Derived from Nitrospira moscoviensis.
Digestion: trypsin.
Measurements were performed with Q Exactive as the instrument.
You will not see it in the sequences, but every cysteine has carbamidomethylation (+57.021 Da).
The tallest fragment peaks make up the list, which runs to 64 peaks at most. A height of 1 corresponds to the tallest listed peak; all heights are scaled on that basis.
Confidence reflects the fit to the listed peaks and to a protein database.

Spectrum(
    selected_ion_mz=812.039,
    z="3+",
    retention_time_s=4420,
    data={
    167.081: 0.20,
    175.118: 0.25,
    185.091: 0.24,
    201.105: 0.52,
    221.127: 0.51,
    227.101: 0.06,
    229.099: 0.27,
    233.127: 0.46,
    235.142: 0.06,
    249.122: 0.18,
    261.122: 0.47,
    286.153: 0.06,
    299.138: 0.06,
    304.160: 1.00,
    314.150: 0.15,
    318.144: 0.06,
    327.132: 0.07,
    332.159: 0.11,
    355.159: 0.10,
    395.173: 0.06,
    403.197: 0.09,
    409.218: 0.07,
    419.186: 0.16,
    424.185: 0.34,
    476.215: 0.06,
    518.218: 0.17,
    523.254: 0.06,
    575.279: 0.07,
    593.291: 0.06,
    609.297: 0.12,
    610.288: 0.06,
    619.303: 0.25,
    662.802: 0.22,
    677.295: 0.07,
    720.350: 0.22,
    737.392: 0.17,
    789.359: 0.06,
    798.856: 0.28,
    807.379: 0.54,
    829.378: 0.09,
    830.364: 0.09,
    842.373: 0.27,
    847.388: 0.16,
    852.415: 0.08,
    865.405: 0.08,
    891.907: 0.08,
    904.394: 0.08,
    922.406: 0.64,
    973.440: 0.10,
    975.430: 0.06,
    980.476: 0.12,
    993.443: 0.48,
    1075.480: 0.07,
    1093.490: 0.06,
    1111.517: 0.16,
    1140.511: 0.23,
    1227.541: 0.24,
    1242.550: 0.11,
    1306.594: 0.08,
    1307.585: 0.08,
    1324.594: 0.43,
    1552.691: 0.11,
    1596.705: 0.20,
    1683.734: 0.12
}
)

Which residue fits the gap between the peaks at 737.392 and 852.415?
The spacing comes out at 115.023. That corresponds to aspartate (D), residue mass 115.027.

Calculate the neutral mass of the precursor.
2433.095 Da, where the mass equals 3 times (m/z − 1.00728).

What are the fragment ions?
y1 +R (175.12) | y3 +YA (409.22) | y5 +AE (609.30) | y6 +K (737.39) | y7 +D (852.42) | y8 +Q (980.48) | y9 +M (1111.52) | y10 +M (1242.55) | y13 +PEQ (1596.71) | y13^2 (798.86) | y14 +S (1683.73) | y14^2 (842.37) | y15^2 +V (891.91) | y16^2 +Y (973.44) | b2 +PM (229.10) | y4-17^2 (261.12) | y11-17^2 (677.30) | b15-18^2 (904.39) | a2 (201.11) | int. PEQ (355.16) | int. PYY (424.19) | int. PYYV (523.25) | int. PYYVS (610.29)

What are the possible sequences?
PMPYYVSPEQMMQDKAEYAR
Match confidence: 90%
Likely co-fragmented peptide: TFSTGVNGTPM[Oxidation]PSFADSTTVDER (3+), giving b2 (249.12) | y2 (304.16) | y3 (419.19) | b6 (593.29) | y5 (619.30) | y6 (720.35) | y7 (807.38) | b9 (865.41) | y8 (922.41) | y9 (993.44) | y10 (1140.51) | y11 (1227.54) | y12 (1324.59)